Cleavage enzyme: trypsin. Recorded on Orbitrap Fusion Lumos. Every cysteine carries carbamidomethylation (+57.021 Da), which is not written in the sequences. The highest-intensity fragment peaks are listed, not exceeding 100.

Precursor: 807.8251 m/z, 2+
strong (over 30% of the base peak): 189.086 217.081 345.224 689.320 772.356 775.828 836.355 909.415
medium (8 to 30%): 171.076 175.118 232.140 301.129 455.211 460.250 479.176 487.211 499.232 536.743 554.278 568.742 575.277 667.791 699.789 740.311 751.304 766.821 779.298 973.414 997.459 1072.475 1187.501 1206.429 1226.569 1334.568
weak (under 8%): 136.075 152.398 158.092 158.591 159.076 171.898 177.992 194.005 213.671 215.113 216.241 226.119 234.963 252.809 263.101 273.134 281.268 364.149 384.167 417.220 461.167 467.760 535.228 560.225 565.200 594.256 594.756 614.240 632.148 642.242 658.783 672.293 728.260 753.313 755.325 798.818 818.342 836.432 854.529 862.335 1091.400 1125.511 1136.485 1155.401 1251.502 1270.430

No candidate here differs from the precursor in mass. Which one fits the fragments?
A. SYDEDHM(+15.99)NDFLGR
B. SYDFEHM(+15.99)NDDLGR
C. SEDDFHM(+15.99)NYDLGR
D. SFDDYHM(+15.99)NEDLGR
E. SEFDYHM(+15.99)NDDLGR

E, which is SEFDYHM(+15.99)NDDLGR.

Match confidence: almost certain
Fragment matches: {"772.356": "y7-CH4SO", "909.415": "y8-CH4SO", "345.224": "y3", "775.828": "parent-CH4SO++", "217.081": "b2", "836.355": "y7", "689.320": "y6", "189.086": "a2", "460.250": "y4", "973.414": "y8", "1072.475": "y9-CH4SO", "667.791": "y11-CH4SO++", "455.211": "y8-CH4SO++", "779.298": "b6", "479.176": "b4", "487.211": "y8++", "568.742": "y9++", "751.304": "a6", "536.743": "y9-CH4SO++", "301.129": "int YH", "1206.429": "b10-CH4SO", "1187.501": "y10-CH4SO", "175.118": "y1", "699.789": "y11++", "1334.568": "y11-CH4SO", "575.277": "y5", "232.140": "y2", "263.101": "int FD", "1091.400": "b9-CH4SO", "672.293": "y6-NH3", "158.092": "y1-NH3", "798.818": "parent-H2O++", "1251.502": "y10", "1136.485": "y9", "364.149": "b3", "1270.430": "b10", "136.075": "immonium Y", "461.167": "b4-H2O", "862.335": "b7-CH4SO", "642.242": "b5", "215.113": "y2-NH3", "560.225": "y9-NH3++", "818.342": "y7-H2O", "614.240": "a5", "1155.401": "b9", "273.134": "int YH-CO"}